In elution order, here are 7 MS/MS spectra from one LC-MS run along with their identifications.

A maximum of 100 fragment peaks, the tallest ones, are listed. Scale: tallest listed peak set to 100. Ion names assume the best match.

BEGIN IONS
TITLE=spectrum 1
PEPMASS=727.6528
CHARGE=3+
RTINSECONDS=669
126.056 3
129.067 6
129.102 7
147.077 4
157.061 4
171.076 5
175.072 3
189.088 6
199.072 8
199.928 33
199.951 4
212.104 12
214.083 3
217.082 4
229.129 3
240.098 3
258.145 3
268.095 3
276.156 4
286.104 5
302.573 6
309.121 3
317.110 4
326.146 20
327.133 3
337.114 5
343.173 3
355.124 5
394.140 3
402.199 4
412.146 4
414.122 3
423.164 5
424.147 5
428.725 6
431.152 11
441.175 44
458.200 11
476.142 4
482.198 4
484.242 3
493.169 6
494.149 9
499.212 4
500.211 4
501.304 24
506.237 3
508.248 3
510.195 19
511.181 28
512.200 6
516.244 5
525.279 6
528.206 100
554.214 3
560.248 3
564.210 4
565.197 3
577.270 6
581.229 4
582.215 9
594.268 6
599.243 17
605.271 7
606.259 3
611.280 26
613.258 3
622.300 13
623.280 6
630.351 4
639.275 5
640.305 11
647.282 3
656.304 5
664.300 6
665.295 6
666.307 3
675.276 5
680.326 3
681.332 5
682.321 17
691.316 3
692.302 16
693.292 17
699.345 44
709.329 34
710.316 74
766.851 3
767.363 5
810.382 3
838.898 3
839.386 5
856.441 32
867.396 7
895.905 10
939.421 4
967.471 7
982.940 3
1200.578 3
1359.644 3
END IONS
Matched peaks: 129.102 is y(1)-H2O; 189.088 is a(2); 199.072 is b(2)-H2O; 217.082 is b(2); 258.145 is y(2)-H2O; 276.156 is y(2); 286.104 is b(3)-H2O; 428.725 is y(7)(2+); 484.242 is y(8)-NH3(2+); 501.304 is y(4); 630.351 is y(5); 766.851 is y(14)(2+); 810.382 is y(15)(2+); 856.441 is y(7); 867.396 is y(17)(2+); 895.905 is y(18)(2+); 939.421 is y(19)(2+); 967.471 is y(8)-NH3; 982.940 is y(20)(2+); 1200.578 is y(10)
Proposed sequence: ESSSGGGSSSGTSEQPEEPKEK
Assignment confidence: very likely
Lower-ranked matches: -

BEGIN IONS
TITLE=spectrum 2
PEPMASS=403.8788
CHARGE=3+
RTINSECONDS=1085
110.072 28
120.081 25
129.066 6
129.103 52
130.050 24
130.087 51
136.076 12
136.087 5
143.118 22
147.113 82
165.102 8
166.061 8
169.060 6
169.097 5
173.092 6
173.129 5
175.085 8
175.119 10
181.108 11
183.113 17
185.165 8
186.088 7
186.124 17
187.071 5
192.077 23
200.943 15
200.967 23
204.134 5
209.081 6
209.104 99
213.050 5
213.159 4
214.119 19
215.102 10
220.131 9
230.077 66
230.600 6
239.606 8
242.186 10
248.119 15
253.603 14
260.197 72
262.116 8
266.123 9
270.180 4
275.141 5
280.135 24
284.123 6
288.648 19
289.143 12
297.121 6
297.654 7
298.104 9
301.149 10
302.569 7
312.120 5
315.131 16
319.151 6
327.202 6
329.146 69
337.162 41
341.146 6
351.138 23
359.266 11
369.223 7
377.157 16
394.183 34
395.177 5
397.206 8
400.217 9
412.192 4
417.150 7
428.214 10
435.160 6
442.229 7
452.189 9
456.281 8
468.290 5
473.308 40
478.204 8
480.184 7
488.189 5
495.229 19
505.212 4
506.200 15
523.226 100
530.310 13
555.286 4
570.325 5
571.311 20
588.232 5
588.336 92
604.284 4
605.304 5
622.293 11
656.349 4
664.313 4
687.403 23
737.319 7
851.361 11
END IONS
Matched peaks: 110.072 is imm. H; 129.103 is y(1)-H2O; 130.087 is y(1)-NH3; 147.113 is y(1); 169.060 is int(GE-H2O); 181.108 is a(2); 185.165 is int(VI-CO); 186.088 is int(QG); 186.124 is int(NV-CO); 187.071 is int(GE); 209.104 is b(2); 213.159 is int(VI); 214.119 is int(NV); 215.102 is int(VD); 230.077 is int(DN); 242.186 is y(2)-H2O; 253.603 is b(5)-NH3(2+); 260.197 is y(2); 262.116 is b(5)(2+); 266.123 is int(HQ); 297.121 is int(QGE-H2O); 315.131 is int(QGE); 319.151 is b(3)-H2O; 327.202 is int(NVI); 329.146 is int(VDN); 337.162 is b(3); 359.266 is y(3); 377.157 is b(4)-NH3; 394.183 is b(4); 400.217 is y(7)-NH3(2+); 428.214 is int(VDNV); 442.229 is int(DNVI); 452.189 is int(HQGE); 456.281 is y(4)-NH3; 473.308 is y(4); 495.229 is a(5); 505.212 is b(5)-H2O; 506.200 is b(5)-NH3; 523.226 is b(5); 570.325 is y(5)-H2O; 571.311 is y(5)-NH3; 588.336 is y(5); 604.284 is b(6)-H2O; 622.293 is b(6); 687.403 is y(6); 737.319 is b(7); 851.361 is b(8)
Proposed sequence: AHQGEVDNVIK
Assignment confidence: near certain
Lower-ranked matches: -

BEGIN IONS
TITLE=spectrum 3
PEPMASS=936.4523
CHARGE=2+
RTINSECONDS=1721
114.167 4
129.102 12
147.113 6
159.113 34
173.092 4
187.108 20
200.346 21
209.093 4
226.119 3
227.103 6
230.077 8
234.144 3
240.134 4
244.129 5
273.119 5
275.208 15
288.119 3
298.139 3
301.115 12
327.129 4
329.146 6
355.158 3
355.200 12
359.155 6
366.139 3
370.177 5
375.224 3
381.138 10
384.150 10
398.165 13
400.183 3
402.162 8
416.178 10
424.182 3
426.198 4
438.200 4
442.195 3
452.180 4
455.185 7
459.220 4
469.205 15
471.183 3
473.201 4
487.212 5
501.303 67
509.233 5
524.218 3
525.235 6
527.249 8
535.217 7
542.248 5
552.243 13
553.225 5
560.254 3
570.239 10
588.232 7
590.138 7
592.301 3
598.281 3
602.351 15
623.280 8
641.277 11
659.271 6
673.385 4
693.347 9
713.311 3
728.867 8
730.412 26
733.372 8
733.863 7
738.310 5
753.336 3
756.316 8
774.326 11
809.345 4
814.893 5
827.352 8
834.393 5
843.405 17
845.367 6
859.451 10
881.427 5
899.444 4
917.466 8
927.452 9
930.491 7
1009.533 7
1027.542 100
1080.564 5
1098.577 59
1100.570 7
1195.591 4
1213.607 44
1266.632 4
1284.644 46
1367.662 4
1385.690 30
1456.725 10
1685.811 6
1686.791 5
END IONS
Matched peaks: 129.102 is y(1)-H2O; 147.113 is y(1); 159.113 is a(2); 173.092 is int(AT); 187.108 is b(2); 209.093 is int(PE-H2O); 226.119 is b(3)-H2O; 227.103 is int(PE); 230.077 is int(GGD); 240.134 is int(APA); 244.129 is b(3); 275.208 is y(2); 288.119 is int(DAT); 298.139 is int(PAE); 301.115 is int(GGDA); 329.146 is int(VGGD); 355.158 is int(ADAP); 355.200 is int(PEK); 359.155 is int(DATA); 398.165 is b(5)-H2O; 416.178 is b(5); 426.198 is int(PAEGA); 459.220 is a(6); 469.205 is b(6)-H2O; 487.212 is b(6); 501.303 is y(4); 527.249 is int(PAEGAT); 602.351 is y(5); 673.385 is y(6); 693.347 is y(14)(2+); 728.867 is y(15)(2+); 730.412 is y(7); 756.316 is b(9)-H2O; 774.326 is b(9); 814.893 is y(17)(2+); 827.352 is b(10)-H2O; 834.393 is y(18)-H2O(2+); 843.405 is y(18)(2+); 845.367 is b(10); 859.451 is y(8); 927.452 is prec-H2O(2+); 930.491 is y(9); 1009.533 is y(10)-H2O; 1027.542 is y(10); 1080.564 is y(11)-H2O; 1098.577 is y(11); 1195.591 is y(12)-H2O; 1213.607 is y(12); 1266.632 is y(13)-H2O; 1284.644 is y(13); 1385.690 is y(14); 1456.725 is y(15); 1685.811 is y(18)
Proposed sequence: SVGGDATADAPAEGATPEKK
Assignment confidence: near certain
Lower-ranked matches: -

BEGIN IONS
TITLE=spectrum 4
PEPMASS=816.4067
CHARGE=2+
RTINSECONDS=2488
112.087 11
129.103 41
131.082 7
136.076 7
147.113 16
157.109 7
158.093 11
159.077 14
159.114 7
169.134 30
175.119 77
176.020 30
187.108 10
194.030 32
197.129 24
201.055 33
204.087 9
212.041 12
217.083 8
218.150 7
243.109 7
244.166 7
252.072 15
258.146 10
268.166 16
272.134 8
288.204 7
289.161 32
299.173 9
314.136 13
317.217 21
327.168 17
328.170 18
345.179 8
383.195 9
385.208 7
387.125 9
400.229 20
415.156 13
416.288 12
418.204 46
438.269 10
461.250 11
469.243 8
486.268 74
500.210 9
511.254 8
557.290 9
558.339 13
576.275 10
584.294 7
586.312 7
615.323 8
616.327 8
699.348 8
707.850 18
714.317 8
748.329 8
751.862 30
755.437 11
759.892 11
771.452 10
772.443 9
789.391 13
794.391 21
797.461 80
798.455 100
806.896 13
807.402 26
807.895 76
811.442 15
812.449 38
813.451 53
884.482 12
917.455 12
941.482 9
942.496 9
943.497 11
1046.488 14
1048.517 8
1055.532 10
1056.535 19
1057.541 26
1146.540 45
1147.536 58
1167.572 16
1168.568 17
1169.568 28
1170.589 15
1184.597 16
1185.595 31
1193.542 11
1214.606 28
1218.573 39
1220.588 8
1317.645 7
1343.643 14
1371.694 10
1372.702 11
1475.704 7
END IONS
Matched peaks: 112.087 is imm. R-NH3; 157.109 is y(1)-H2O; 158.093 is y(1)-NH3; 175.119 is y(1); 272.134 is y(2)-NH3; 289.161 is y(2); 385.208 is int(DIGV); 418.204 is y(3); 469.243 is b(4)-NH3; 486.268 is b(4); 748.329 is y(6); 755.437 is b(7); 807.402 is prec-H2O(2+); 807.895 is prec-NH3(2+); 884.482 is b(8); 1146.540 is y(10); 1147.536 is y(10) iso1; 1214.606 is b(11); 1343.643 is b(12); 1475.704 is y(13)
Proposed sequence: RLTDIGVENTDENR
Assignment confidence: near certain
Lower-ranked matches: -

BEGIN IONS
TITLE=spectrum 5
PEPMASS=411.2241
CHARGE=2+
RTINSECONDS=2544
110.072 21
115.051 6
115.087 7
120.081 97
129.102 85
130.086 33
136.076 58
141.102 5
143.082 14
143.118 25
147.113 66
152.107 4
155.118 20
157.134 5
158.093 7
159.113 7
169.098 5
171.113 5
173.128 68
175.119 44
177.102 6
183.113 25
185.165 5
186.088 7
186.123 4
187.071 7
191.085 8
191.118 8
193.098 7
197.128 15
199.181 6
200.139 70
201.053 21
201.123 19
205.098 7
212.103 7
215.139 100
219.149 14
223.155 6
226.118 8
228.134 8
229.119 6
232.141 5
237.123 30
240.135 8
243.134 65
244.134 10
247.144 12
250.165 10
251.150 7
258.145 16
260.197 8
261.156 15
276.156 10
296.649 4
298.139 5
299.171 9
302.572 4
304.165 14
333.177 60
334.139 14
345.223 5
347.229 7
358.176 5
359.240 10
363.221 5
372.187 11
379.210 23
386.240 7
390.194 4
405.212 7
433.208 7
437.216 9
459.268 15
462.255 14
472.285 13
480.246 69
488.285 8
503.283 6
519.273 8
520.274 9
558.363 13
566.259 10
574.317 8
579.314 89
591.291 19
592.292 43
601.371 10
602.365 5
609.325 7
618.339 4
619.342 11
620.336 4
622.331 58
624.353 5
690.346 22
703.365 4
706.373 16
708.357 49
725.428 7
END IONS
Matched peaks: 120.081 is imm. F; 129.102 is y(1)-H2O; 130.086 is y(1)-NH3; 147.113 is y(1); 215.139 is a(2); 243.134 is b(2); 258.145 is y(2)-H2O; 276.156 is y(2); 304.165 is int(VFG); 333.177 is y(3); 334.139 is int(FGE); 433.208 is int(EVFG); 480.246 is y(4); 579.314 is y(5); 690.346 is y(6)-H2O; 708.357 is y(6)
Proposed sequence: LEVFGEK
Assignment confidence: near certain
Lower-ranked matches: -

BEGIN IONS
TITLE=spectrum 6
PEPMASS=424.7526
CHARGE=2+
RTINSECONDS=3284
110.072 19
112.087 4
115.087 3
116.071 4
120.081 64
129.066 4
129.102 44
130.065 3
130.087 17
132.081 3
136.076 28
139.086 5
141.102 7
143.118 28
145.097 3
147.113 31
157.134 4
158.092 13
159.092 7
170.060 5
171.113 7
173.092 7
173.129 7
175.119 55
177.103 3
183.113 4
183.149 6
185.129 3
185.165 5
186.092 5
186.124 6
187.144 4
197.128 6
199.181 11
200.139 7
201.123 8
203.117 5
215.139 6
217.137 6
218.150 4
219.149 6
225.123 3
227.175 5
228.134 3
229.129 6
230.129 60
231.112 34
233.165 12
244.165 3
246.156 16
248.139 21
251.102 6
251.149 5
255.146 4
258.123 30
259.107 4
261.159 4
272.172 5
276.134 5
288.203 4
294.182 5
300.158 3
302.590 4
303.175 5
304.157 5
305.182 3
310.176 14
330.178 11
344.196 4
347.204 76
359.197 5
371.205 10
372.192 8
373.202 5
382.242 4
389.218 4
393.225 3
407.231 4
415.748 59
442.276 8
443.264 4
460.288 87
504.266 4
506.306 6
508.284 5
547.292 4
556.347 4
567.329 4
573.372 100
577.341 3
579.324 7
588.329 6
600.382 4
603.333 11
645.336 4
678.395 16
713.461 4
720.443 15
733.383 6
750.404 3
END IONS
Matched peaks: 112.087 is imm. R-NH3; 120.081 is imm. F; 145.097 is int(TA-CO); 158.092 is y(1)-NH3; 173.092 is int(TA); 175.119 is y(1); 187.144 is int(LT-CO); 197.128 is int(LT-H2O); 199.181 is int(LL-CO); 215.139 is int(LT); 227.175 is int(LL); 229.129 is y(2)-NH3; 233.165 is int(FL-CO); 246.156 is y(2); 248.139 is a(2); 258.123 is b(2)-H2O; 259.107 is b(2)-NH3; 261.159 is int(FL); 276.134 is b(2); 330.178 is y(3)-NH3; 347.204 is y(3); 371.205 is b(3)-H2O; 372.192 is b(3)-NH3; 389.218 is b(3); 415.748 is prec-H2O(2+); 442.276 is y(4)-H2O; 443.264 is y(4)-NH3; 460.288 is y(4); 556.347 is y(5)-NH3; 573.372 is y(5); 720.443 is y(6)
Proposed sequence: QFLLTAR
Assignment confidence: near certain
Lower-ranked matches: -

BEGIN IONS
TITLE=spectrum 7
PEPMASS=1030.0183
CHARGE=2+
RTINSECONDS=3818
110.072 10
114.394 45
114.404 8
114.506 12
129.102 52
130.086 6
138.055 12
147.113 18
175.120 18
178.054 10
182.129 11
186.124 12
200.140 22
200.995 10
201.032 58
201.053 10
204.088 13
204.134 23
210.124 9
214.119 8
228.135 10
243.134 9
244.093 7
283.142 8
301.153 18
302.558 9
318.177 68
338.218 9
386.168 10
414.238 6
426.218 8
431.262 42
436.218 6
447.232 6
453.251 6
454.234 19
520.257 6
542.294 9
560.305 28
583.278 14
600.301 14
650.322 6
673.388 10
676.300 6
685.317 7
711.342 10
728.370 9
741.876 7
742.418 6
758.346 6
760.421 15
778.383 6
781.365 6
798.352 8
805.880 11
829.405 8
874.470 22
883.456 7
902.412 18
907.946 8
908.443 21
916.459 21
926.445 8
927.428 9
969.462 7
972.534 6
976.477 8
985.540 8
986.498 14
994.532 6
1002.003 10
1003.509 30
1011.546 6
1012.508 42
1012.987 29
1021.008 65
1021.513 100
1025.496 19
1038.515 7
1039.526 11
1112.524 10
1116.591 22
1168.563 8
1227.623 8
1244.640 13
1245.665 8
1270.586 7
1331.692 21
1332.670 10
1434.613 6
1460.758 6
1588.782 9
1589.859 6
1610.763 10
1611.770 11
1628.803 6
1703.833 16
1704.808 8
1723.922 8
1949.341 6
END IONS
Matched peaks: 129.102 is y(1)-H2O; 130.086 is y(1)-NH3; 147.113 is y(1); 186.124 is y(2)-H2O; 200.140 is a(2); 204.134 is y(2); 210.124 is b(2)-H2O; 228.135 is b(2); 243.134 is int(IE); 244.093 is int(EN); 301.153 is y(3)-NH3; 318.177 is y(3); 338.218 is b(3)-H2O; 414.238 is y(4)-NH3; 431.262 is y(4); 453.251 is b(4)-H2O; 454.234 is b(4)-NH3; 520.257 is b(9)-NH3(2+); 542.294 is y(5)-H2O; 560.305 is y(5); 583.278 is b(5)-NH3; 600.301 is b(5); 650.322 is b(11)(2+); 673.388 is y(6); 685.317 is b(12)-NH3(2+); 711.342 is b(6)-NH3; 728.370 is b(6); 742.418 is y(7)-H2O; 760.421 is y(7); 798.352 is b(7)-NH3; 805.880 is b(14)-H2O(2+); 874.470 is y(8); 907.946 is y(16)-NH3(2+); 916.459 is y(16)(2+); 986.498 is y(9)-NH3; 1003.509 is y(9); 1021.008 is prec-H2O(2+); 1021.513 is prec-NH3(2+); 1038.515 is b(9)-H2O; 1039.526 is b(9)-NH3; 1116.591 is y(10); 1168.563 is b(10)-NH3; 1227.623 is y(11)-NH3; 1244.640 is y(11); 1331.692 is y(12); 1588.782 is y(14); 1610.763 is b(14)-H2O; 1611.770 is b(14)-NH3; 1628.803 is b(14); 1703.833 is y(15)
Proposed sequence: QVKDEQSQIENSLEINGK
Assignment confidence: near certain
Lower-ranked matches: -

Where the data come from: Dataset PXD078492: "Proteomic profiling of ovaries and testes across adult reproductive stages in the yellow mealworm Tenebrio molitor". The sample under study is from Tenebrio molitor. Recorded for this sample: material: ovary; time: 1 days post-eclosion. Digestion was done with trypsin. Fragmentation was carried out by HCD, with Q Exactive HF as the instrument.